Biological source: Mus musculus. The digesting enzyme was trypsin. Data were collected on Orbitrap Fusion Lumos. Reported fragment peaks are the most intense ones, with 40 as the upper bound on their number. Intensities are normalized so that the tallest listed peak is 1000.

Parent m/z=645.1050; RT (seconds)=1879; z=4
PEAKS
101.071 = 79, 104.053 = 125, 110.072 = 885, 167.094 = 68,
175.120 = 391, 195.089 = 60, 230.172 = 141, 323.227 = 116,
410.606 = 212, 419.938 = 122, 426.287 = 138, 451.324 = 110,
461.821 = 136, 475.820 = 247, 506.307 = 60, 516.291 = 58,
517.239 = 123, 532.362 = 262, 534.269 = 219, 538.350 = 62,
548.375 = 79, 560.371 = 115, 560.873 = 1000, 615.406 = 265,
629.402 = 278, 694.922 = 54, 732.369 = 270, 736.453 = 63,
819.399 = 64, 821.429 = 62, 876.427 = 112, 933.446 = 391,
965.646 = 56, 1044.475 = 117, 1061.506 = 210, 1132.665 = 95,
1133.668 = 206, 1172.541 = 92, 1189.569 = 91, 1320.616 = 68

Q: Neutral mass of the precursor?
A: First m/z − 1.00728, then × 4: 2576.391 Da.

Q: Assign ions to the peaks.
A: 560.87 -> b5(2+), 110.07 -> H immonium, 175.12 -> y1, 933.45 -> y9, 629.40 -> b6(2+), 732.37 -> y6, 532.36 -> b4(2+), 475.82 -> b3(2+), 534.27 -> y4, 1061.51 -> y10, 426.29 -> b2(2+), 104.05 -> M immonium, 517.24 -> y4-NH3, 419.94 -> b6(3+), 1044.48 -> y10-NH3, 876.43 -> y8, 1172.54 -> y11-NH3, 1189.57 -> y11, 101.07 -> Q immonium, 167.09 -> int(GH-CO), 1320.62 -> y12, 819.40 -> y7, 506.31 -> b8(3+), 195.09 -> int(GH), 694.92 -> b7(2+)

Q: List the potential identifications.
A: [TMTpro]-K[TMTpro]NVLGHMQQGGSPTPFDR (confident, 99%)

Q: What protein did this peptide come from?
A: ATP-dependent 6-phosphofructokinase, muscle type (Pfkm, P47857), residues 656 to 673.

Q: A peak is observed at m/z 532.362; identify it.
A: m/z 532.362: b4(2+), the first 4 residues (KNVL), charge 2+.

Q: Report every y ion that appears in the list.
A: y1, y4, y6, y7, y8, y9, y10, y11 and y12.